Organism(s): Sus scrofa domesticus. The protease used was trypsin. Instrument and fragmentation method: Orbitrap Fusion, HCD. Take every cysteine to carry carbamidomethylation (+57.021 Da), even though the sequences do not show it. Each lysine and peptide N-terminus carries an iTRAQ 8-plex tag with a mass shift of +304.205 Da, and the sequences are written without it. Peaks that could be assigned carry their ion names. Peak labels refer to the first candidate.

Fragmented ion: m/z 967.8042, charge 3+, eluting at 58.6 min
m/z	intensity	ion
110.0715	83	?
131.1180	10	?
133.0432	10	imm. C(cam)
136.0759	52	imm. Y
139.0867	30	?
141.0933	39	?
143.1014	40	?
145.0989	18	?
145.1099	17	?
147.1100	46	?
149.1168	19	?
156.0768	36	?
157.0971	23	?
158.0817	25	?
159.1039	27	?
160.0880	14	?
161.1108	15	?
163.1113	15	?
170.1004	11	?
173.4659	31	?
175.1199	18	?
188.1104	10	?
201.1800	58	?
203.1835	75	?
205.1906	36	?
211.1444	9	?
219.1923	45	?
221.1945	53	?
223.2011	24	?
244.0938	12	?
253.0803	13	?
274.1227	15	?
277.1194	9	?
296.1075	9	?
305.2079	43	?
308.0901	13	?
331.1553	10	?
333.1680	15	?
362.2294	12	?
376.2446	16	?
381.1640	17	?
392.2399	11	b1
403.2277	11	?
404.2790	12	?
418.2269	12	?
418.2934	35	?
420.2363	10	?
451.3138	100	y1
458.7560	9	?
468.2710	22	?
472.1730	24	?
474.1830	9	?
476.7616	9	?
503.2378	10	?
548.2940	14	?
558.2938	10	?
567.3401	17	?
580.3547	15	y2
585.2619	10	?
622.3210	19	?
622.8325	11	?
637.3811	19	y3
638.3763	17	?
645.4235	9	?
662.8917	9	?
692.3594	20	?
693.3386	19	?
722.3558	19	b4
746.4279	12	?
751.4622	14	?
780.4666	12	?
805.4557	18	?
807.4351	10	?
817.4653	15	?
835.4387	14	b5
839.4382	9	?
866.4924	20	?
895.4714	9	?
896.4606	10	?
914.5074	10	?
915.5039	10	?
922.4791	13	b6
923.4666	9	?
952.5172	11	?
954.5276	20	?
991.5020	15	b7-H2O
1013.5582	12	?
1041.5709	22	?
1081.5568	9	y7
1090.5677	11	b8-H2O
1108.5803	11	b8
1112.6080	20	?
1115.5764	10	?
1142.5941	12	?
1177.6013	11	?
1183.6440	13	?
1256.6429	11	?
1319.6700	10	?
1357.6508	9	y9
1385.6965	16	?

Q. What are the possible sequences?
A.
1) SESNLSSVCYIFESNNEGEK 99%

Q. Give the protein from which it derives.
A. DCC-interacting protein 13-alpha (APPL1, A0A0B8RTX3), residues 594 to 613.

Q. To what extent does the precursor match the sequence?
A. The m/z should be 967.8059 in theory, so the error is -1.8 ppm.